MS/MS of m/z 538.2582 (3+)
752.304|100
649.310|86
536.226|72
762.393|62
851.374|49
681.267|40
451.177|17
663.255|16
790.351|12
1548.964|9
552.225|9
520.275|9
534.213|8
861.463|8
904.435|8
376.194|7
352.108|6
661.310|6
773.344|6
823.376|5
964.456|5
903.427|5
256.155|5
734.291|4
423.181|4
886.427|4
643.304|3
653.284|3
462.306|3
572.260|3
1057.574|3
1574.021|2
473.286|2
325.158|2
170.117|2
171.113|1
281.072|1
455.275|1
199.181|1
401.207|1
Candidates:
- C(pyrocam)HAVTEAVIIC(cam)SNR [moderate]
Peak identities: internal AV at 171.11, b(2) at 281.07, y(5)^2 at 325.16, b(3) at 352.11, y(3) at 376.19, internal AVTE at 401.21, a(4) at 423.18, b(4) at 451.18, b(5)-H2O at 534.21, y(4) at 536.23, b(5) at 552.23, y(5) at 649.31, b(6)-H2O at 663.26, b(6) at 681.27, b(7)-H2O at 734.29, b(7) at 752.30, y(6) at 762.39, a(8) at 823.38, b(8) at 851.37, y(7) at 861.46, b(9) at 964.46

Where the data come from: The sample was sourced from Physcomitrium patens. Proteolysis was carried out with trypsin. Recorded on LTQ Orbitrap Velos.